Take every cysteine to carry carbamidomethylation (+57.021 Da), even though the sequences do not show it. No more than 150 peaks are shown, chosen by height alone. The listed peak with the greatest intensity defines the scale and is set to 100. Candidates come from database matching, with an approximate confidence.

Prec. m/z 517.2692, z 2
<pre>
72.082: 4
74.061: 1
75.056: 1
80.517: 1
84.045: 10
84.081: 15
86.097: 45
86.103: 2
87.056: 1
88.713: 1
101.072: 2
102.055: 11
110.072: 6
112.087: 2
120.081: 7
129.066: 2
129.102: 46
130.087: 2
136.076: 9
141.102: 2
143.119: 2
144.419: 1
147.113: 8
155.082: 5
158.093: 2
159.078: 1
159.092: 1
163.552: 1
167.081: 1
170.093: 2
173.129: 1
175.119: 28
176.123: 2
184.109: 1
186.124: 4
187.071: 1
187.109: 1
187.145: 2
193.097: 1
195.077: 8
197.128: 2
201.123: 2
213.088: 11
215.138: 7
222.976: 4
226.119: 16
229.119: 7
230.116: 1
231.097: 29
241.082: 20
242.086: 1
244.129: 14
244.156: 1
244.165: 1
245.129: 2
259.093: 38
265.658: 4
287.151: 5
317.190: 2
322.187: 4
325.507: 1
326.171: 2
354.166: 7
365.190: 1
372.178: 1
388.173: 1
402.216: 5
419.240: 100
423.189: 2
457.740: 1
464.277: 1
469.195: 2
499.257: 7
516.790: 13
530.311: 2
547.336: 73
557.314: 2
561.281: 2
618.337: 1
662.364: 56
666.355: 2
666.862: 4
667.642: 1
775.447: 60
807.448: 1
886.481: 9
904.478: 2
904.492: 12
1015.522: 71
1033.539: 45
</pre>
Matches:
1) EELDKPFR (very strong, 99%)
Molecular formula: C46H72N12O15 | Theoretical neutral mass: 1032.5240 Da | Mass error: -0.2 ppm | Backbone bonds with an ion: 7 of 7 | Measured neutral mass: 1032.524 Da | Order not shown by the fragments: none
Marked peaks: {"84.045": "immonium E-H2O", "84.081": "immonium K-NH3", "86.097": "immonium L/I", "102.055": "a1", "112.087": "immonium R-NH3", "120.081": "immonium F", "158.093": "y1-NH3", "175.119": "y1", "176.123": "y1 isotope", "201.123": "internal-LD-CO", "229.119": "internal-LD", "231.097": "a2", "241.082": "b2-H2O", "242.086": "b2-H2O isotope", "244.129": "internal-DK", "245.129": "internal-PF", "259.093": "b2", "265.658": "y4-NH3++", "322.187": "y2", "354.166": "b3-H2O", "372.178": "b3", "402.216": "y3-NH3", "419.240": "y3", "469.195": "b4-H2O", "530.311": "y4-NH3", "547.336": "y4", "662.364": "y5", "775.447": "y6", "886.481": "y7-H2O", "904.492": "y7", "1033.539": "precursor"}

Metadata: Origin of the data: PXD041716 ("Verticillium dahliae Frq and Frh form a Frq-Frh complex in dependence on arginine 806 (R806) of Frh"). The sample is from Verticillium dahliae JR2. Recorded for this sample: strain: JR2; material: mycelium; medium: simulated xylem medium; time: 2 days; extract: GFP pull-down eluate. The protein sample was treated with trypsin for digestion. Instrument: Q Exactive HF. Note that fragments of known charge are reported as if singly charged.